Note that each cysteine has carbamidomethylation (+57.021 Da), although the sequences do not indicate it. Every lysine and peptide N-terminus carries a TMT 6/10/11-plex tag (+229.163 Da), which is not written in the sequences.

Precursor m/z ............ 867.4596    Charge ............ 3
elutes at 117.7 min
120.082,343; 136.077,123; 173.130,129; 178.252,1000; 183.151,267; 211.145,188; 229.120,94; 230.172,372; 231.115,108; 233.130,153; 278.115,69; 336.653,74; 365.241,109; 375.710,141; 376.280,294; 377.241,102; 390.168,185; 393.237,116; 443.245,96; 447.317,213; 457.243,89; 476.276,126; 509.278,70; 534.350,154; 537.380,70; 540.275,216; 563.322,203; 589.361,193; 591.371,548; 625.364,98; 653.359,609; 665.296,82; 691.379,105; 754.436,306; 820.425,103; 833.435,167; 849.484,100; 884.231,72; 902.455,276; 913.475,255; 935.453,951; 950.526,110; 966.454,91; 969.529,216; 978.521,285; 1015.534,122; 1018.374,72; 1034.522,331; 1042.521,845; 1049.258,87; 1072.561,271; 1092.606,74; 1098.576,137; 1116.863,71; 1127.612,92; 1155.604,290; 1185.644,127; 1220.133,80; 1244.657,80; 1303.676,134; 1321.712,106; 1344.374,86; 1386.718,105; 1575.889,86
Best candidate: YM[Oxidation]LPYELFTVETNYGSAK
Probability correct: 0.99
Mods: oxidation on M2
Chemical formula: C115[13C]8H184N22[15N]2O35S
Calculated monoisotopic mass: 2599.3286 Da
Precursor error: +10.9 ppm
Explained intensity: 48%
Cleavages seen: 13 of 17
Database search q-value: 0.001
Residues whose order the peaks leave open: P4-Y5, F8-V10, T12-N13
Labelled peaks:
120.082,343 <imm F>; 136.077,123 <imm Y>; 173.130,129 <unknown>; 178.252,1000 <unknown>; 183.151,267 <unknown>; 211.145,188 <unknown>; 229.120,94 <unknown>; 230.172,372 <intact tag>; 231.115,108 <unknown>; 233.130,153 <unknown>; 278.115,69 <unknown>; 336.653,74 <unknown>; 365.241,109 <a1+>; 375.710,141 <unknown>; 376.280,294 <y1+>; 377.241,102 <unknown>; 390.168,185 <PYE internal>; 393.237,116 <b1+>; 443.245,96 <unknown>; 447.317,213 <y2+>; 457.243,89 <unknown>; 476.276,126 <b2-CH4SO+>; 509.278,70 <unknown>; 534.350,154 <y3+>; 537.380,70 <unknown>; 540.275,216 <b2+>; 563.322,203 <unknown>; 589.361,193 <b3-CH4SO+>; 591.371,548 <y4+>; 625.364,98 <a3+>; 653.359,609 <b3+>; 665.296,82 <unknown>; 691.379,105 <unknown>; 754.436,306 <y5+>; 820.425,103 <unknown>; 833.435,167 <unknown>; 849.484,100 <b5-CH4SO+>; 884.231,72 <unknown>; 902.455,276 <unknown>; 913.475,255 <b5+>; 935.453,951 <unknown>; 950.526,110 <unknown>; 966.454,91 <unknown>; 969.529,216 <y7+>; 978.521,285 <b6-CH4SO+>; 1015.534,122 <unknown>; 1018.374,72 <unknown>; 1034.522,331 <unknown>; 1042.521,845 <b6+>; 1049.258,87 <unknown>; 1072.561,271 <unknown>; 1092.606,74 <unknown>; 1098.576,137 <y8+>; 1116.863,71 <unknown>; 1127.612,92 <a7+>; 1155.604,290 <b7+>; 1185.644,127 <unknown>; 1220.133,80 <unknown>; 1244.657,80 <unknown>; 1303.676,134 <unknown>; 1321.712,106 <unknown>; 1344.374,86 <unknown>; 1386.718,105 <unknown>; 1575.889,86 <unknown>

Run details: The sample is from Desulfitobacterium hafniense DCB-2. Conditions of this sample: strain: DCB-2; material: cells; extract: OFF-Gel peptide fraction; fraction: 02. Proteolysis: trypsin. Fragmentation by HCD; spectra measured on Orbitrap Fusion Lumos.